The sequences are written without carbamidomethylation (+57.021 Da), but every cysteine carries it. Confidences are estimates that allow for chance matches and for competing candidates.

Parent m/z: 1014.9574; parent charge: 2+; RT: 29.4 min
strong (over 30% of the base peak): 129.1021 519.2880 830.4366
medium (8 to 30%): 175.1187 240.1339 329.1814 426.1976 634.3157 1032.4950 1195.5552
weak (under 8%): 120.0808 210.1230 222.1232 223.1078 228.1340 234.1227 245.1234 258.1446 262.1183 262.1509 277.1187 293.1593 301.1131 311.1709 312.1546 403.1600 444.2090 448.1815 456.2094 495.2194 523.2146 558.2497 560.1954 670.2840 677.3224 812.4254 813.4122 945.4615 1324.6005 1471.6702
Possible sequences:
1) EKADNFEYSDPVDGSISR, probability 99%
Calculated monoisotopic mass: 2027.9072 Da; Backbone bonds with an ion: 13 of 17; Taxon: Homo sapiens; Precursor neutral mass: 2027.900 Da; Residues the ladder does not order: E1-K2, P11-V12, G14-I16
Peak labels:
* 175.1187 = y1 +R
* 262.1509 = y2 +S
* 519.2880 = y5 +GSI
* 634.3157 = y6 +D
* 830.4366 = y8 +PV
* 945.4615 = y9 +D
* 1032.4950 = y10 +S
* 1195.5552 = y11 +Y
* 1324.6005 = y12 +E
* 1471.6702 = y13 +F
* 258.1446 = b2 +EK
* 329.1814 = b3 +A
* 444.2090 = b4 +D
* 558.2497 = b5 +N
* 245.1234 = y2-NH3
* 812.4254 = y8-H2O
* 813.4122 = y8-NH3
* 240.1339 = b2-H2O
* 311.1709 = b3-H2O
* 312.1546 = b3-NH3
* 426.1976 = b4-H2O
* 234.1227 = internal NF-CO
* 262.1183 = internal NF
* 277.1187 = internal FE
* 301.1131 = internal ADN
* 448.1815 = internal ADNF
* 456.2094 = internal PVDGS
* 120.0808 = imm F

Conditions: The sample was prepared from Homo sapiens. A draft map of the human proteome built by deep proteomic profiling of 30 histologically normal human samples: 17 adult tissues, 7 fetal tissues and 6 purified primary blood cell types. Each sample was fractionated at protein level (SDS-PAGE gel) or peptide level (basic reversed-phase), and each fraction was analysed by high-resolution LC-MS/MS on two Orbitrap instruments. The sample: clinical group: histologically normal; time: adult; material: B cells; extract: basic reversed-phase peptide fractionation; method: basic reversed-phase fractionation, LTQ Orbitrap Velos; fraction: 14. Fragmentation mode: HCD.